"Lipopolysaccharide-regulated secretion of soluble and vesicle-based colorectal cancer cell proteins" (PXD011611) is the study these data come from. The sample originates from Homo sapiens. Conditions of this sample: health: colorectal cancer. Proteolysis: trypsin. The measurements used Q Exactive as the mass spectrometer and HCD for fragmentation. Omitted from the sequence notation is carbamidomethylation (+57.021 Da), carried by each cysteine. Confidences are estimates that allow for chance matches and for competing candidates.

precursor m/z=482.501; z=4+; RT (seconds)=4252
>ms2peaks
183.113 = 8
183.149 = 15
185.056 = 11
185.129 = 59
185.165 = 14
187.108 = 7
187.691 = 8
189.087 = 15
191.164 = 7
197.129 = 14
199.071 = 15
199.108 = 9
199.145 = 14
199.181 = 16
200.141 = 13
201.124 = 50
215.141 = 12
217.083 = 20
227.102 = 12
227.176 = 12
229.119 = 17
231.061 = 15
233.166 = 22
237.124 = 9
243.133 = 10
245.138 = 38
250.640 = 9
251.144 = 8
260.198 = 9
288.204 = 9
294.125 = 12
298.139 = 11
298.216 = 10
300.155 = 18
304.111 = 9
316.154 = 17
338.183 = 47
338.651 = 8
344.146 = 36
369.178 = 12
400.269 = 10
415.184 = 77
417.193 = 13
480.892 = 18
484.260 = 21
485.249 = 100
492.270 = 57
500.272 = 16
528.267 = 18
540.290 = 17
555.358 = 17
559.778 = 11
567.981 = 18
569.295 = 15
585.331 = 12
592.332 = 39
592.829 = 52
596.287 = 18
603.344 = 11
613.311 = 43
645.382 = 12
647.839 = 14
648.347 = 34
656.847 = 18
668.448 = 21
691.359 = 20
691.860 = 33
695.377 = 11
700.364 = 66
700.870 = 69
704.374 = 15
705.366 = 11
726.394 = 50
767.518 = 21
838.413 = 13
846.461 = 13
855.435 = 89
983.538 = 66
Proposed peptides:
- ALDDISESIKELQFYR (99%)
Formula: C86H135N21O29
Share of listed intensity explained: 64%
Cleavages seen: 12 of 15
Protein: Oligoribonuclease, mitochondrial (REXO2, Q9Y3B8)
Location: 196-211
Precursor neutral mass: 1925.975 Da
Annotation: {"y3": 485.249, "y6": 855.435, "b4": 415.184, "y11 2+ M+1": 700.870, "y11 2+": 700.364, "y7": 983.538, "b2": 185.129, "y7 2+": 492.270, "y9 2+ M+1": 592.829, "int(IS)": 201.124, "y5": 726.394, "y2": 338.183, "y4": 613.311, "y9 2+": 592.332, "int(LDD)": 344.146, "y11-NH3 2+": 691.860, "y11-H2O 2+": 691.359, "int(SE)": 217.083, "b3": 300.155, "y10 2+": 656.847, "b5": 528.267, "y4-NH3": 596.287, "int(LD)": 229.119, "a5": 500.272, "int(SE-CO)": 189.087, "int(DD)": 231.061, "int(SE-H2O)": 199.071, "y10-H2O 2+": 647.839, "y6-NH3": 838.413, "y3 2+": 243.133, "int(IS-H2O)": 183.113}